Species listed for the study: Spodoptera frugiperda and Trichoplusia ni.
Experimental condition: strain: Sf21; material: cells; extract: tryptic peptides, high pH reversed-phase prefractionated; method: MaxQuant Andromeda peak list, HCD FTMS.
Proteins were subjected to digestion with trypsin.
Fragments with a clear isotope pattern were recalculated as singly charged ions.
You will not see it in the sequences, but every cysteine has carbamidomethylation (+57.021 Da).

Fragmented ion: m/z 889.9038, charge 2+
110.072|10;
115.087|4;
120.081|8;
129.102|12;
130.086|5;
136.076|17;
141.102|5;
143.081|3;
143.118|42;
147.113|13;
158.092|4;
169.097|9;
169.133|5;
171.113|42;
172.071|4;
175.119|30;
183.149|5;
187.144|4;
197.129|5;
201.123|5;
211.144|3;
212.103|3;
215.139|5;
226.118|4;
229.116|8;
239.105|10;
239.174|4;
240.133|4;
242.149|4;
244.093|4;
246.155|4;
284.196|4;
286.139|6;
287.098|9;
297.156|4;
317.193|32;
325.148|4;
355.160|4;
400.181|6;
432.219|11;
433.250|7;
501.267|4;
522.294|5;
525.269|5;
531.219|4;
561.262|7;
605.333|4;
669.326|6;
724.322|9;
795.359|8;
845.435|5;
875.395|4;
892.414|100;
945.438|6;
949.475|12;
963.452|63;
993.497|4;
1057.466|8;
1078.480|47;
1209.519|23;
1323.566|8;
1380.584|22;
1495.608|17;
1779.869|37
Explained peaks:
* 892.414 = y(8)
* 963.452 = y(9)
* 1078.480 = y(10)
* 143.118 = a(2)
* 171.113 = b(2)
* 317.193 = y(3)
* 175.119 = y(1)
* 1209.519 = y(11)
* 1380.584 = y(13)
* 136.076 = imm Y
* 1495.608 = y(14)
* 432.219 = y(4)
* 169.097 = AP internal
* 724.322 = y(6)
* 287.098 = DGN internal
* 795.359 = y(7)
* 229.116 = LD internal
* 1323.566 = y(12)
* 561.262 = y(5)
* 945.438 = y(9)-H2O
* 400.181 = LDGN internal
* 286.139 = LDG internal
* 141.102 = AP-CO internal
* 201.123 = LD-CO internal
* 875.395 = y(8)-NH3
* 246.155 = y(2)
* 355.160 = DAPA internal
* 115.087 = AA-CO internal
* 240.133 = APA internal
* 158.092 = y(1)-NH3
* 172.071 = GN internal
* 284.196 = b(3)
* 143.081 = AA internal
Interpretation: AVLDGNMDAPAYEDAAR (prob. 99%)
Chemical formula: C74H115N21O28S
Precursor error: -0.6 ppm
Share of listed intensity explained: 73%
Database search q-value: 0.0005
Precursor neutral mass: 1777.793 Da
Order not fixed by the main ion series: A1-V2